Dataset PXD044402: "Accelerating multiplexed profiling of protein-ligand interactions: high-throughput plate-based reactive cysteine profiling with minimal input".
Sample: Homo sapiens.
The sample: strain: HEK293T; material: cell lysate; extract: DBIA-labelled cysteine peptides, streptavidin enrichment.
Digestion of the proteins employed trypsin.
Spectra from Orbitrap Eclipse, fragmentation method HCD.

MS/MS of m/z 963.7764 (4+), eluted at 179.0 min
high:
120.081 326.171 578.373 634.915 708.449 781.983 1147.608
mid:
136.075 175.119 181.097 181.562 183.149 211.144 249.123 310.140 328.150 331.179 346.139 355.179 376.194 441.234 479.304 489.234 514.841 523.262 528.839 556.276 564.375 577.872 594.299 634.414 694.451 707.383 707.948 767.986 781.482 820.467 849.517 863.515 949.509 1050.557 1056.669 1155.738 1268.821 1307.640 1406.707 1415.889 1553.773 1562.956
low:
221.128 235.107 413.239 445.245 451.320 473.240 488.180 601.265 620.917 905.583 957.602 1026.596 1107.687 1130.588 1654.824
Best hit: [TMTpro]-GK[TMTpro]YVVLFFYPLDFTFVC[Carbamidomethyl]PTEIIAFSNR [0.99]
Precursor mass error: +2.8 ppm | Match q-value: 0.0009 | Organism: Homo sapiens | Order not shown by the fragments: G1-Y3, P10-F13, S25-N26
Fragment annotation: 175.119 [y1] | 376.194 [y3] | 523.262 [y4] | 594.299 [y5] | 707.383 [y6] | 820.467 [y7] | 949.509 [y8] | 1050.557 [y9] | 1147.608 [y10] | 1307.640 [y11] | 1406.707 [y12] | 1553.773 [y13] | 1654.824 [y14] | 957.602 [b3] | 479.304 [b3^2] | 1056.669 [b4] | 528.839 [b4^2] | 1155.738 [b5] | 578.373 [b5^2] | 1268.821 [b6] | 634.915 [b6^2] | 1415.889 [b7] | 708.449 [b7^2] | 1562.956 [b8] | 781.983 [b8^2] | 863.515 [b9^2] | 1130.588 [y10-17] | 183.149 [int(PL-28)] | 211.144 [int(PL)] | 221.128 [int(FT-28)] | 235.107 [int(FS)] | 249.123 [int(FT)] | 310.140 [int(PTE-18)] | 326.171 [int(PLD)] | 328.150 [int(PTE)] | 441.234 [int(PTEI)] | 473.240 [int(PLDF)] | 488.180 [int(C[Carbamidomethyl]PTE)] | 489.234 [int(YPLD)] | 120.081 [immonium F] | 136.075 [immonium Y]